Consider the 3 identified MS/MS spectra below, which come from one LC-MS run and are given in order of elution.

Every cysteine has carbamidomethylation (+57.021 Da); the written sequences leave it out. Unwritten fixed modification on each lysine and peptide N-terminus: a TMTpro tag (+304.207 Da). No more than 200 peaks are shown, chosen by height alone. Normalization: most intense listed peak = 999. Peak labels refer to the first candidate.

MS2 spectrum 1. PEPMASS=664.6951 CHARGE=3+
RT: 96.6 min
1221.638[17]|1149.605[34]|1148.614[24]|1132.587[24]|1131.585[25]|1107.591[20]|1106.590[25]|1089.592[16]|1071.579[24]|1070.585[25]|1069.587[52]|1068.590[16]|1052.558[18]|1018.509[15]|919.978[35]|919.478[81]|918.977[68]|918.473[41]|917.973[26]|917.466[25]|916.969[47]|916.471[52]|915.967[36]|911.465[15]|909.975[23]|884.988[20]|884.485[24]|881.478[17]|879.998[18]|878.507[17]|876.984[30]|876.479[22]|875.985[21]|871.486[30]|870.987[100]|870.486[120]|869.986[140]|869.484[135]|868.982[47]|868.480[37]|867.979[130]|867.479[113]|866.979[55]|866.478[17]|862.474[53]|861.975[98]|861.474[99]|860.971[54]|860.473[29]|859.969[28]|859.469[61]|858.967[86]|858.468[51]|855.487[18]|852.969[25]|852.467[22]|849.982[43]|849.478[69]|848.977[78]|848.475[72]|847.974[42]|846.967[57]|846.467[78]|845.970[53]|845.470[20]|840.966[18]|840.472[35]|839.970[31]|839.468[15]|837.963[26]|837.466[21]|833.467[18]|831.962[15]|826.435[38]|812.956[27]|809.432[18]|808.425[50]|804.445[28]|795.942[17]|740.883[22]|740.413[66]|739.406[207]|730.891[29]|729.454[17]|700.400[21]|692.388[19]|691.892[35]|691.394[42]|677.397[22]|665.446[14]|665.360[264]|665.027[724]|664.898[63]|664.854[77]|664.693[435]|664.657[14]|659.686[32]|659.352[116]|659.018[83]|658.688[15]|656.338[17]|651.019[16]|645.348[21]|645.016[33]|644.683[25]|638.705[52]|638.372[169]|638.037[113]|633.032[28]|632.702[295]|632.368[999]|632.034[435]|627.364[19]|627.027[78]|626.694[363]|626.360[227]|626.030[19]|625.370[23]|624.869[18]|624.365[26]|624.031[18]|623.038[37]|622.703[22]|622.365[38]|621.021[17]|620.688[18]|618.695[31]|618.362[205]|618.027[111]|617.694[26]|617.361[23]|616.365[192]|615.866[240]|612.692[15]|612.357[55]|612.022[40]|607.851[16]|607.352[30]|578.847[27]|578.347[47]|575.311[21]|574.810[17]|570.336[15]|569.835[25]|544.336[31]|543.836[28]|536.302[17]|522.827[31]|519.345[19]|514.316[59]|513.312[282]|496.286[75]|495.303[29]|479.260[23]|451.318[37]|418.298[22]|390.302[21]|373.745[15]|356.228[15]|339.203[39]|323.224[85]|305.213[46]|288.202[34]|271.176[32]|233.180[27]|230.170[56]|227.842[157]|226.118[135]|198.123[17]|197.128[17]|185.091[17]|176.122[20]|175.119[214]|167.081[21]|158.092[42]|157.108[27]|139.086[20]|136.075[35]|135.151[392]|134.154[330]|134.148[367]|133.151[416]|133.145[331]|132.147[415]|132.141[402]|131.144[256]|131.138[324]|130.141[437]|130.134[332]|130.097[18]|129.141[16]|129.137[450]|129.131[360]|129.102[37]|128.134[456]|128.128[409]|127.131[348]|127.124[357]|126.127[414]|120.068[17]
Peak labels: 175.119 (y_1 +R); 288.202 (y_2 +I); 513.312 (y_4 +PQ); 739.406 (y_6 +PE); 418.298 (b_1 +L); 519.345 (b_2 +T); 373.745 (b_4(2+) +AR); 543.836 (b_7(2+) +PSR); 157.108 (y_1-H2O); 158.092 (y_1-NH3); 271.176 (y_2-NH3); 495.303 (y_4-H2O); 496.286 (y_4-NH3); 808.425 (y_7-H3PO4); 1148.614 (y_10-H3PO4); 574.810 (y_10-H3PO4(2+)); 729.454 (b_4-NH3); 578.347 (b_8-H3PO4(2+)); 691.394 (b_10-H3PO4(2+)); 390.302 (a_1); 632.034 (p-H3PO4(3+)); 658.688 (p-H2O(3+)); 659.018 (p-NH3(3+)); 664.693 (p(3+)); 339.203 (internal-PQI); 305.213 (whole tag); 126.127 (reporter ion); 127.124 (reporter ion); 127.131 (reporter ion); 128.128 (reporter ion); 128.134 (reporter ion); 129.131 (reporter ion); 129.137 (reporter ion); 129.141 (reporter ion); 130.134 (reporter ion); 130.141 (reporter ion); 131.138 (reporter ion); 131.144 (reporter ion); 132.141 (reporter ion); 132.147 (reporter ion); 133.145 (reporter ion); 133.151 (reporter ion); 134.148 (reporter ion); 134.154 (reporter ion); 135.151 (reporter ion); 176.122 (y_1 13C); 514.316 (y_4 13C); 544.336 (b_7(2+) 13C); 575.311 (y_10-H3PO4(2+) 13C); 578.847 (b_8-H3PO4(2+) 13C); 659.352 (p-NH3(3+) 13C); 659.686 (p-NH3(3+) 13C2); 665.027 (p(3+) 13C); 665.360 (p(3+) 13C2); 691.892 (b_10-H3PO4(2+) 13C); 692.388 (b_10-H3PO4(2+) 13C2); 740.413 (y_6 13C); 809.432 (y_7-H3PO4 13C)
Matches:
  LTARPSRS[+79.9663]PEPQIR, probability 90%
  LTARPS[+79.9663]RSPEPQIR, probability 5%
Precursor neutral mass: 1991.063 Da

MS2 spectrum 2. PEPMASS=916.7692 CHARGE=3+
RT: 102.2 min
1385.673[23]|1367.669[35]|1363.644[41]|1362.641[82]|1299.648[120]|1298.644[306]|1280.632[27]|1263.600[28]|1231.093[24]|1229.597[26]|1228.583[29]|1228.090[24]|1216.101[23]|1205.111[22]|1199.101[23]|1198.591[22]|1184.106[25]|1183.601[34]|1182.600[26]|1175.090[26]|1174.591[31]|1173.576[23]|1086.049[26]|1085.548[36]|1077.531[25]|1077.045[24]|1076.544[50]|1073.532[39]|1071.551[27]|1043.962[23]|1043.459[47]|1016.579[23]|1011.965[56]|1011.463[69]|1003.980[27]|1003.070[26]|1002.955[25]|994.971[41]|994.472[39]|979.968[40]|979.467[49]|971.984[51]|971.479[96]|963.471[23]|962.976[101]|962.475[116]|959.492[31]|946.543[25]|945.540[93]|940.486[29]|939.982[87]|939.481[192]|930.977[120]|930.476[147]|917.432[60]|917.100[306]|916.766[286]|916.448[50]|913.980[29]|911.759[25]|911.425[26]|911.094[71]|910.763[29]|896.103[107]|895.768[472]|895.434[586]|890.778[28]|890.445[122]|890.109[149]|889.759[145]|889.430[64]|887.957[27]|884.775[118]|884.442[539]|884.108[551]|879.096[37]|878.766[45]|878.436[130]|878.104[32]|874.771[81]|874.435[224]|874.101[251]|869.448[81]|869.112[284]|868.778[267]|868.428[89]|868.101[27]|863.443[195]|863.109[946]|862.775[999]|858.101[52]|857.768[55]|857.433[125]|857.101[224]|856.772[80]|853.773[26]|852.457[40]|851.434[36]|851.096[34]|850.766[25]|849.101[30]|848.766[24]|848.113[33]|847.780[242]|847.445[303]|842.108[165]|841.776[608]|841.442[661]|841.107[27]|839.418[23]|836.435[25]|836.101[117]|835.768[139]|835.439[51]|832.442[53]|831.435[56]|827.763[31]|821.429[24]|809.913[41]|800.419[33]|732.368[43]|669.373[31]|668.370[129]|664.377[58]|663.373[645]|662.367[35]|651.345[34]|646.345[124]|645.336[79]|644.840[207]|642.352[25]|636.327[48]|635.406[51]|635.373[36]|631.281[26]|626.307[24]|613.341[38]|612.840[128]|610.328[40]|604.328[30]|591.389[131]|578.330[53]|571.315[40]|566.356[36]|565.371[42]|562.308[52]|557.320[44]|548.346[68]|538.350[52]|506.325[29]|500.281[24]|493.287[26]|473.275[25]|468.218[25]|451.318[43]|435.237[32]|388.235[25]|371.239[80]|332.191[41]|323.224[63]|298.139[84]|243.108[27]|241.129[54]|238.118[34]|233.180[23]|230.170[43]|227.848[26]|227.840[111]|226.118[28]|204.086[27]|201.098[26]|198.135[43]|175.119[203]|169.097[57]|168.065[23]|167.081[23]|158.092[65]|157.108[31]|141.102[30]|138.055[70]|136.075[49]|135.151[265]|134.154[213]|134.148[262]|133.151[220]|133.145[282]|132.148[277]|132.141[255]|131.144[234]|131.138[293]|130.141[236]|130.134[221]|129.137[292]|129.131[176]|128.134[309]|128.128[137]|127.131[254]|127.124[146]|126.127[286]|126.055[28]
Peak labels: 175.119 (y_1 +R); 435.237 (y_3 +LM[+15.9949]); 732.368 (y_6 +PAE); 895.434 (y_7 +Y); 1362.641 (y_11); 1043.459 (y_17(2+)); 548.346 (b_2 +SR); 663.373 (b_3 +D); 332.191 (b_3(2+)); 610.328 (b_8(2+)); 157.108 (y_1-H2O); 158.092 (y_1-NH3); 371.239 (y_3-CH4SO); 500.281 (y_4-CH4SO); 571.315 (y_5-CH4SO); 668.370 (y_6-CH4SO); 831.435 (y_7-CH4SO); 959.492 (y_8-CH4SO); 1073.532 (y_9-CH4SO); 1298.644 (y_11-CH4SO); 994.472 (y_17-H3PO4(2+)); 1011.463 (y_17-CH4SO(2+)); 646.345 (b_3-NH3); 800.419 (b_5-NH3); 644.840 (b_9-H3PO4(2+)); 635.373 (a_3); 884.108 (p-H3PO4(3+)); 910.763 (p-H2O(3+)); 911.094 (p-NH3(3+)); 916.766 (p(3+)); 298.139 (internal-PAE); 468.218 (internal-PQNQ); 631.281 (internal-PQNQY); 136.075 (Imm-Y); 126.127 (reporter ion); 127.124 (reporter ion); 127.131 (reporter ion); 128.128 (reporter ion); 128.134 (reporter ion); 129.131 (reporter ion); 129.137 (reporter ion); 130.134 (reporter ion); 130.141 (reporter ion); 131.138 (reporter ion); 131.144 (reporter ion); 132.141 (reporter ion); 132.148 (reporter ion); 133.145 (reporter ion); 133.151 (reporter ion); 134.148 (reporter ion); 134.154 (reporter ion); 135.151 (reporter ion); 645.336 (b_9-H3PO4(2+) 13C); 664.377 (b_3 13C); 669.373 (y_6-CH4SO 13C); 832.442 (y_7-CH4SO 13C); 884.442 (p-H3PO4(3+) 13C); 884.775 (p-H3PO4(3+) 13C2); 911.425 (p-NH3(3+) 13C); 911.759 (p-NH3(3+) 13C2); 917.100 (p(3+) 13C); 917.432 (p(3+) 13C2); 994.971 (y_17-H3PO4(2+) 13C); 1011.965 (y_17-CH4SO(2+) 13C); 1043.962 (y_17(2+) 13C); 1299.648 (y_11-CH4SO 13C); 1363.644 (y_11 13C)
Matches:
  SRDPGM[+15.9949]VRS[+79.9663]PQNQYPAELM[+15.9949]R, probability 90%
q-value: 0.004; Precursor neutral mass: 2747.286 Da

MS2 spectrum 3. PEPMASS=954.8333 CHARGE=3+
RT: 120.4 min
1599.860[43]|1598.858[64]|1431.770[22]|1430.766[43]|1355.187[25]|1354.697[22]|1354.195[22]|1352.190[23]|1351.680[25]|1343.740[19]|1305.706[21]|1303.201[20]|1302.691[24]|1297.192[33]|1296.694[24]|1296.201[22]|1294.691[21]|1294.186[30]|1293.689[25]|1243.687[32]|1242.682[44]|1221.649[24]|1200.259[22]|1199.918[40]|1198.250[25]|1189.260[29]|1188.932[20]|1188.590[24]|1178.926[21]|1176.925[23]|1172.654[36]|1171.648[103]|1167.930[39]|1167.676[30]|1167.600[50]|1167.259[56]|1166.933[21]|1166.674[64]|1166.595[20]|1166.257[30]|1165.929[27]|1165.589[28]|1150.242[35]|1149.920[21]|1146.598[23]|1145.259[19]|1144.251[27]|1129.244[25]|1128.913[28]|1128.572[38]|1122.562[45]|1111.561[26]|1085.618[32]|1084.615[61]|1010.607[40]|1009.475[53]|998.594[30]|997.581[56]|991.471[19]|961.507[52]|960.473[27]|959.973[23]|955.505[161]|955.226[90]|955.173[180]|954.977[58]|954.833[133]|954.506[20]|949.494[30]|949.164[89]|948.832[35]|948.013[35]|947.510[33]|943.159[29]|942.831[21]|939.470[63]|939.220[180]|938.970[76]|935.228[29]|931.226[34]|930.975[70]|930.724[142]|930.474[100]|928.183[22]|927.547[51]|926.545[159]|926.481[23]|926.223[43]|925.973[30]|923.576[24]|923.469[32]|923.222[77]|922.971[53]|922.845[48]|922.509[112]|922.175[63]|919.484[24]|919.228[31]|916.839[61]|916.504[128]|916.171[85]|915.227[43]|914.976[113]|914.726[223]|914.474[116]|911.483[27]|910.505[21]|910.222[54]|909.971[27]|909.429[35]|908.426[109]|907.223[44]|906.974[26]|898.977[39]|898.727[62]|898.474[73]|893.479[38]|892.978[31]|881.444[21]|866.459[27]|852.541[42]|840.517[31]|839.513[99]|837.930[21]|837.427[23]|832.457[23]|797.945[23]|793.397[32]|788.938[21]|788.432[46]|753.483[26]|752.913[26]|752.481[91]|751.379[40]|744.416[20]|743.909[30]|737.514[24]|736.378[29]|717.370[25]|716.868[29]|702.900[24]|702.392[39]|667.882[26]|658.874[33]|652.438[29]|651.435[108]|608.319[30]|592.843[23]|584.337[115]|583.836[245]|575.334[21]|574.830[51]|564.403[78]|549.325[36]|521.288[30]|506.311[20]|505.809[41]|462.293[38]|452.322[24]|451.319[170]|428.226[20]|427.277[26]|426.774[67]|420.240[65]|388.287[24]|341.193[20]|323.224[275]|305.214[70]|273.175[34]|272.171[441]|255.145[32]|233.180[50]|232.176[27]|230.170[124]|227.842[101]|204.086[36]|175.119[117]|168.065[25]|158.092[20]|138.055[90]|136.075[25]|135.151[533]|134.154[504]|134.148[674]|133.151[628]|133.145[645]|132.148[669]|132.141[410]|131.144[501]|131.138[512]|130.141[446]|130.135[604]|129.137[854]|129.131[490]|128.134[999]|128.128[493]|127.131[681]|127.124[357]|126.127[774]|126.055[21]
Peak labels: 451.319 (y_1 +K); 564.403 (y_2 +L); 651.435 (y_3 +S); 752.481 (y_4 +T); 839.513 (y_5 +S); 926.545 (y_6 +S); 997.581 (y_7 +A); 1084.615 (y_8 +S); 1171.648 (y_9 +S); 1242.682 (y_10 +A); 1343.740 (y_11 +T); 1430.766 (y_12 +S); 1598.858 (y_14 +PA); 737.514 (b_1 +K); 852.541 (b_2 +D); 426.774 (b_2(2+)); 923.576 (b_3 +A); 462.293 (b_3(2+)); 1010.607 (b_4 +S); 505.809 (b_4(2+)); 549.325 (b_5(2+) +S); 716.868 (b_8(2+) +S[+79.9663]PA); 583.836 (b_6-H3PO4(2+)); 667.882 (b_8-H3PO4(2+)); 751.379 (b_9-H2O(2+)); 837.427 (b_11-H2O(2+)); 959.973 (b_14-H2O(2+)); 922.175 (p-H3PO4(3+)); 948.832 (p-H2O(3+)); 949.164 (p-NH3(3+)); 954.833 (p(3+)); 305.214 (whole tag); 126.127 (reporter ion); 127.124 (reporter ion); 127.131 (reporter ion); 128.128 (reporter ion); 128.134 (reporter ion); 129.131 (reporter ion); 129.137 (reporter ion); 130.135 (reporter ion); 130.141 (reporter ion); 131.138 (reporter ion); 131.144 (reporter ion); 132.141 (reporter ion); 132.148 (reporter ion); 133.145 (reporter ion); 133.151 (reporter ion); 134.148 (reporter ion); 134.154 (reporter ion); 135.151 (reporter ion); 427.277 (b_2(2+) 13C); 452.322 (y_1 13C); 506.311 (b_4(2+) 13C); 584.337 (b_6-H3PO4(2+) 13C); 652.438 (y_3 13C); 717.370 (b_8(2+) 13C); 753.483 (y_4 13C); 837.930 (b_11-H2O(2+) 13C); 840.517 (y_5 13C); 922.509 (p-H3PO4(3+) 13C); 922.845 (p-H3PO4(3+) 13C2); 927.547 (y_6 13C); 949.494 (p-NH3(3+) 13C); 955.173 (p(3+) 13C); 955.505 (p(3+) 13C2); 960.473 (b_14-H2O(2+) 13C); 1085.618 (y_8 13C); 1172.654 (y_9 13C); 1243.687 (y_10 13C); 1431.770 (y_12 13C); 1599.860 (y_14 13C)
Matches:
  KDASSS[+79.9663]PASTASSASSTSLK, probability 98%
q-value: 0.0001; Precursor neutral mass: 2861.478 Da

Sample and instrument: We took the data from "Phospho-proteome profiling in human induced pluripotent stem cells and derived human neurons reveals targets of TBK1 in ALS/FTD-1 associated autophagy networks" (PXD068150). The sample analysed here came from Homo sapiens. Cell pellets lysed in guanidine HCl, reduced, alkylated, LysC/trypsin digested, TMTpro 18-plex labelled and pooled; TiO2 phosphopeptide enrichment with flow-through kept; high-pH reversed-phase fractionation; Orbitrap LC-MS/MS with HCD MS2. Experimental condition: method: TMTpro 18-plex, Orbitrap HCD MS2. Protein cleavage by trypsin. Ions fragmented via HCD.